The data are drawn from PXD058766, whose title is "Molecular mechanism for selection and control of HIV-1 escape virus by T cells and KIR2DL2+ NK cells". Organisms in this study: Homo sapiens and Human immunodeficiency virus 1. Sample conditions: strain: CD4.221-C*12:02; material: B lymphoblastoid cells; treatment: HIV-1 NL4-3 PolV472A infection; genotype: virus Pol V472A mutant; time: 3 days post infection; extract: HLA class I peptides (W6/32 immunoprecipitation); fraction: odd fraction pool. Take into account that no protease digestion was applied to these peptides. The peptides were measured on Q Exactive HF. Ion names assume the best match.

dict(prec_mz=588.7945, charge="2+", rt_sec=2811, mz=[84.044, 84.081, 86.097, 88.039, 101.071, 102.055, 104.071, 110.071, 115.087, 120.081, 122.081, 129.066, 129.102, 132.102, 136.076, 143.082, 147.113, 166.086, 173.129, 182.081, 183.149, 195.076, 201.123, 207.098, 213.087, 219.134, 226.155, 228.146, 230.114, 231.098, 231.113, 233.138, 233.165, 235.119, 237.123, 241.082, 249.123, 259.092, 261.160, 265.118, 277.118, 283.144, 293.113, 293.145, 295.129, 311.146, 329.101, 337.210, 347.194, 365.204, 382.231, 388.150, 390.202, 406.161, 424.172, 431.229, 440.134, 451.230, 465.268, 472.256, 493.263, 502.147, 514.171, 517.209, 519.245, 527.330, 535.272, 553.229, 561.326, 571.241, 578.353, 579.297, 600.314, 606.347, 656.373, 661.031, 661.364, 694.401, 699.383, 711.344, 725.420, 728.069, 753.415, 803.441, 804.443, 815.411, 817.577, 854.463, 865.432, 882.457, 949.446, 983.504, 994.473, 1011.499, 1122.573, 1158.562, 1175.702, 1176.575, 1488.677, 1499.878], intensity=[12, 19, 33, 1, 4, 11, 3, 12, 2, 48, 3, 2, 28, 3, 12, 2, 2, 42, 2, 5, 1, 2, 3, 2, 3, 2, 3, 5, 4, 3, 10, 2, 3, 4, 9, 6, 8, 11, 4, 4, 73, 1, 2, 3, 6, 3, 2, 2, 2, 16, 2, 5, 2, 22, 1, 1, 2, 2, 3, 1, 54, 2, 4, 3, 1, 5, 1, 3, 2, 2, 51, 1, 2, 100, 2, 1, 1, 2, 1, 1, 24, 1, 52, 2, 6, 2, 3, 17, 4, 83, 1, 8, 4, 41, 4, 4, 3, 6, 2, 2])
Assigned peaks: immonium E-H2O (84.04); immonium L/I (86.10); immonium Q (101.07); immonium E (102.06); immonium H (110.07); immonium F (120.08); y1 (166.09); b2 (228.15); int(EE-CO) (231.10); int(IF-CO) (233.17); int(EE-H2O) (241.08); int(EE) (259.09); int(IF) (261.16); y2-H2O (277.12); y2 (295.13); a3 (337.21); b3-H2O (347.19); b3 (365.20); int(IFE) (390.20); y3-H2O (406.16); y3 (424.17); a4 (465.27); b4 (493.26); int(IFEE) (519.25); y4-H2O (553.23); y4 (571.24); a5 (578.35); b5 (606.35); a6 (725.42); b6 (753.42); a7 (854.46); b7-NH3 (865.43); b7 (882.46); y7 (949.45); a8 (983.50); b8-NH3 (994.47); b8 (1011.50); precursor (1176.58)
Proposed sequence: RAHQIFEEF
Probability correct: 99%
Molecular formula: C54H77N15O15
Theoretical neutral mass: 1175.5724 Da
Precursor mass error: +1.8 ppm
Protein: Regulator of G-protein signaling 16 (RGS16, O15492)
Residues whose order the peaks leave open: R1-A2